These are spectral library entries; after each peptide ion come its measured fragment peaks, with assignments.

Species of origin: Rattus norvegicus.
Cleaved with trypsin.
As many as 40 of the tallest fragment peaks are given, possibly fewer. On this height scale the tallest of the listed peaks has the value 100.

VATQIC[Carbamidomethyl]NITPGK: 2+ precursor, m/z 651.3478
peak_mz:1010.4768, rel:57
peak_mz:1009.4769, rel:41
peak_mz:923.4449, rel:20
peak_mz:922.4446, rel:16
peak_mz:810.3611, rel:51
peak_mz:809.3626, rel:38
peak_mz:808.3582, rel:21
peak_mz:789.3887, rel:15, id:y7
peak_mz:695.3345, rel:53
peak_mz:694.3352, rel:50
peak_mz:693.3327, rel:34
peak_mz:505.2540, rel:16
peak_mz:402.2338, rel:23, id:y4
peak_mz:388.1639, rel:15
peak_mz:379.1070, rel:17
peak_mz:377.1114, rel:35
peak_mz:359.1008, rel:32
peak_mz:318.1227, rel:20
peak_mz:301.1861, rel:100, id:y3
peak_mz:292.0735, rel:15
peak_mz:290.0797, rel:53
peak_mz:264.0797, rel:29
peak_mz:262.0848, rel:81
peak_mz:230.1129, rel:28
peak_mz:204.1339, rel:27, id:y2
peak_mz:201.0490, rel:18
peak_mz:199.0709, rel:40
peak_mz:199.0531, rel:41
peak_mz:181.0602, rel:16
peak_mz:175.1185, rel:44
peak_mz:173.1281, rel:23
peak_mz:171.1123, rel:32, id:b2
peak_mz:171.0759, rel:38
peak_mz:161.0374, rel:22
peak_mz:153.0654, rel:16
peak_mz:147.1124, rel:18, id:y1
peak_mz:143.1175, rel:28, id:a2
peak_mz:135.0386, rel:26
peak_mz:133.0427, rel:80, id:C(cam) immonium
peak_mz:119.0815, rel:15
Probability correct: 99%

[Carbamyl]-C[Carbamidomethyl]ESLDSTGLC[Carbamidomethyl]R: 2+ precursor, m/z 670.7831
peak_mz:1137.5140, rel:16, id:y10
peak_mz:1008.4724, rel:17, id:y9
peak_mz:921.4421, rel:18, id:y8
peak_mz:808.3590, rel:74, id:y7
peak_mz:791.3347, rel:8, id:y7-NH3
peak_mz:693.3324, rel:54, id:y6
peak_mz:606.3014, rel:18, id:y5
peak_mz:505.2540, rel:10, id:y4
peak_mz:402.1066, rel:25, id:b3-H2O
peak_mz:385.0795, rel:9
peak_mz:377.1134, rel:8
peak_mz:361.0241, rel:9
peak_mz:360.0277, rel:7
peak_mz:359.1006, rel:15
peak_mz:335.1480, rel:10, id:y2
peak_mz:333.0850, rel:20, id:b2
peak_mz:318.1224, rel:13, id:y2-NH3
peak_mz:290.0791, rel:11
peak_mz:284.1711, rel:10
peak_mz:262.0850, rel:7
peak_mz:244.1646, rel:7
peak_mz:242.0764, rel:14
peak_mz:233.1642, rel:12
peak_mz:204.0432, rel:100, id:b1
peak_mz:199.0710, rel:12
peak_mz:176.0484, rel:51, id:a1
peak_mz:175.1184, rel:23, id:y1
peak_mz:173.1279, rel:10
peak_mz:159.0219, rel:21
peak_mz:147.1123, rel:7
peak_mz:136.0754, rel:42
peak_mz:133.0427, rel:63, id:C(cam) immonium
peak_mz:129.1020, rel:19
peak_mz:120.0806, rel:25
peak_mz:116.0164, rel:10
peak_mz:115.0502, rel:7
peak_mz:114.0661, rel:8
peak_mz:113.0345, rel:12
peak_mz:110.0713, rel:29
peak_mz:102.0551, rel:16, id:E immonium
Probability correct: 90%

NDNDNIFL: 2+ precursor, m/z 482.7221
peak_mz:556.1624, rel:3, id:b5-NH3
peak_mz:459.1464, rel:4, id:b4
peak_mz:442.1186, rel:2, id:b4-NH3
peak_mz:440.7840, rel:3
peak_mz:422.1361, rel:3
peak_mz:403.2081, rel:6
peak_mz:344.1184, rel:5, id:b3
peak_mz:335.1042, rel:4
peak_mz:317.0944, rel:6
peak_mz:307.1506, rel:5
peak_mz:307.1135, rel:2
peak_mz:306.1323, rel:7
peak_mz:301.1174, rel:10
peak_mz:283.1060, rel:5
peak_mz:279.1696, rel:5, id:y2
peak_mz:277.1175, rel:4
peak_mz:255.1118, rel:7
peak_mz:255.0641, rel:4
peak_mz:243.1121, rel:4
peak_mz:230.0767, rel:8, id:b2
peak_mz:223.0935, rel:4
peak_mz:202.0816, rel:2, id:a2
peak_mz:192.1015, rel:3
peak_mz:177.0905, rel:3
peak_mz:163.0749, rel:6
peak_mz:162.0213, rel:5
peak_mz:155.1061, rel:2
peak_mz:146.0267, rel:8
peak_mz:137.0957, rel:6
peak_mz:137.0593, rel:4
peak_mz:136.0752, rel:5
peak_mz:132.1016, rel:10, id:y1
peak_mz:130.0497, rel:15
peak_mz:127.0388, rel:2
peak_mz:123.0438, rel:6
peak_mz:120.0807, rel:100, id:F immonium
peak_mz:114.0663, rel:6
peak_mz:110.0713, rel:2
peak_mz:107.0493, rel:4
peak_mz:103.0544, rel:7
Probability correct: 98%